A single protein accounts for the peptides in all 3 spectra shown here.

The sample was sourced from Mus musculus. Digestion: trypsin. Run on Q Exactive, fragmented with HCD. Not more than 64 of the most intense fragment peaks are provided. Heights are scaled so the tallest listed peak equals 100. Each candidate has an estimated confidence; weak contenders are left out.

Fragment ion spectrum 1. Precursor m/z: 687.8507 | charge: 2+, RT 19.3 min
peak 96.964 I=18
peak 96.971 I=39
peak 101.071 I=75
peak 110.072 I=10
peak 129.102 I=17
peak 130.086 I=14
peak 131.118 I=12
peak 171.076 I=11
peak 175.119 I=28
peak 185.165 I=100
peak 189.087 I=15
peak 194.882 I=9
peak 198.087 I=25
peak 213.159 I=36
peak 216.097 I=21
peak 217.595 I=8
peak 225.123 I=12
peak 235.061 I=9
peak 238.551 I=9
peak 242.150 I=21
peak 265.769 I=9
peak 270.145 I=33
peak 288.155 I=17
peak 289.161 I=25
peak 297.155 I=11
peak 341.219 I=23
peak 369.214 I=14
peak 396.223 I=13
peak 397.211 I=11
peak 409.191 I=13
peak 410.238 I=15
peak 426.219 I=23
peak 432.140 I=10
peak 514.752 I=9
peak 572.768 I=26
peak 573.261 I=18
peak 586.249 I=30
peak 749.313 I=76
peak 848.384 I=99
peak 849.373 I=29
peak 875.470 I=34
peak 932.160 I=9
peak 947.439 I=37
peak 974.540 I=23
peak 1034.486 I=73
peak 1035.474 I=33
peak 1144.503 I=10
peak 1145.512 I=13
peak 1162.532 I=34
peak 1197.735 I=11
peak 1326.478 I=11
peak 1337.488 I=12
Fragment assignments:
- a2, 185.165
- y7, 848.384
- y6, 749.313
- Imm-Q, 101.071
- y9, 1034.486
- y8, 947.439
- b2, 213.159
- y10, 1162.532
- y5, 586.249
- y1, 175.119
- y10-H2O++, 572.768
- y3, 289.161
- int QS-H2O, 198.087
- y4, 426.219
- b3, 341.219
- int IQ, 242.150
- int QS, 216.097
- y10-NH3++, 573.261
- b4-H2O, 410.238
- y4-NH3, 409.191
- y10-NH3, 1145.512
- Imm-H, 110.072
Candidate sequences:
* VIQSVVYC[+57.0215]HGGR [99%]

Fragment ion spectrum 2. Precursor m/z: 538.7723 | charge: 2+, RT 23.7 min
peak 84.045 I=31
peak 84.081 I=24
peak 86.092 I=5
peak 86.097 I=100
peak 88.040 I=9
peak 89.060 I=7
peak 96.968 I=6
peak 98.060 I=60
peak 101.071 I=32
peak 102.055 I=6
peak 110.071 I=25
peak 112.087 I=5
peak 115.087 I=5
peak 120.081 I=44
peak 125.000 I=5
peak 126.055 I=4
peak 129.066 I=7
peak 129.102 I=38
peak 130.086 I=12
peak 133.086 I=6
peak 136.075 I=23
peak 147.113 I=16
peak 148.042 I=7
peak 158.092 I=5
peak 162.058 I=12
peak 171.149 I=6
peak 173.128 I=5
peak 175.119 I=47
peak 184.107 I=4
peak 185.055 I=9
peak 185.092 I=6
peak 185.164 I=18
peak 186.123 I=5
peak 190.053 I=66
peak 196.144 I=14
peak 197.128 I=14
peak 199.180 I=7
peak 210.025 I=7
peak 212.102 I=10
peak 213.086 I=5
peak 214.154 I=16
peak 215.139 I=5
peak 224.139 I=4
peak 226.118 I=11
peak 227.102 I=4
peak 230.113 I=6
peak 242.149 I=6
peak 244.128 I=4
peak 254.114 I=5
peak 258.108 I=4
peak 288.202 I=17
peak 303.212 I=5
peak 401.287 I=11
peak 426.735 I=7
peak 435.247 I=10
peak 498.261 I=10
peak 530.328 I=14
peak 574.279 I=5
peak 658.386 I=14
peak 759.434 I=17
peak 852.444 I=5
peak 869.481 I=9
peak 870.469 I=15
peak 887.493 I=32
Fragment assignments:
- Imm-L/I, 86.097
- b1, 190.053
- y1, 175.119
- Imm-Q, 101.071
- y7, 887.493
- Imm-E-H2O, 84.045
- y2, 288.202
- y6, 759.434
- y7-NH3, 870.469
- y5, 658.386
- y4, 530.328
- a1, 162.058
- y3, 401.287
- y7-H2O++, 435.247
- y7-H2O, 869.481
- Imm-E, 102.055
- y1-NH3, 158.092
- b2-CH4SO, 254.114
- Imm-R-NH3, 112.087
Candidate sequences:
* [+42.0106]-M[+15.9949]QTQEILR [99%]

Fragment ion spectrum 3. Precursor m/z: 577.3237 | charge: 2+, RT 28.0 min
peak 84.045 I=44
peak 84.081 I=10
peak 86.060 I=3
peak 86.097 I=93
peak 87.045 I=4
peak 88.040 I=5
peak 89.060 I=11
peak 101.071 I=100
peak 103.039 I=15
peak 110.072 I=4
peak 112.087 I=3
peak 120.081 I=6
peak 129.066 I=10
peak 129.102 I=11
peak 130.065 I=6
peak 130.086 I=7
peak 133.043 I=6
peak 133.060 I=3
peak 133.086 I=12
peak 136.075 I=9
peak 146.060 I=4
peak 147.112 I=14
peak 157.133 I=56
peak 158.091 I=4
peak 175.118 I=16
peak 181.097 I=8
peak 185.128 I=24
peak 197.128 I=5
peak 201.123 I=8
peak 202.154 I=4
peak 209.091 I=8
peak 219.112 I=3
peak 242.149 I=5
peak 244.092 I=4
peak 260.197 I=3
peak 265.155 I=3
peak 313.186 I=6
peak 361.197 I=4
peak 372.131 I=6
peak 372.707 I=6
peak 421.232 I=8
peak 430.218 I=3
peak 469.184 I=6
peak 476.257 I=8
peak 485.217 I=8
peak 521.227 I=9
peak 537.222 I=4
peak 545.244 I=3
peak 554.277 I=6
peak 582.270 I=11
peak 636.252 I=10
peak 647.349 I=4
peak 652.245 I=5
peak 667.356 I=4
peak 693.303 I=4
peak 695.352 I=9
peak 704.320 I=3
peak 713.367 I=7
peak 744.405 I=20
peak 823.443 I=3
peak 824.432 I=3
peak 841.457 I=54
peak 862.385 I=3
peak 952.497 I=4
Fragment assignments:
- Imm-Q, 101.071
- Imm-L/I, 86.097
- a2, 157.133
- y7, 841.457
- Imm-Q-NH3, 84.045
- b2, 185.128
- y6, 744.405
- y1, 147.112
- y1-H2O, 129.102
- int PPC[+57.0215]NL, 582.270
- Imm-K-NH3, 84.081
- int PPC[+57.0215]NLL, 695.352
- int PC[+57.0215]NL, 485.217
- y7++, 421.232
- y1-NH3, 130.086
- int PC[+57.0215]N, 372.131
- Imm-C(cam), 133.043
- y6++, 372.707
- int PPC[+57.0215]N, 469.184
- b3, 313.186
- int LQ, 242.149
- y8-NH3, 952.497
- y5, 647.349
- y2, 260.197
- y7-NH3, 824.432
Candidate sequences:
* ALQPPC[+57.0215]NLLK [99%]

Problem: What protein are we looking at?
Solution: Long-chain-fatty-acid--CoA ligase 6 (Acsl6, Q91WC3).

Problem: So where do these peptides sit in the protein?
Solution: MQTQEILR (1-8), ALQPPCNLLK (50-59), VIQSVVYCHGGR (329-340).

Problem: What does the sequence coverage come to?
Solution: 30 of its 697 residues (4%).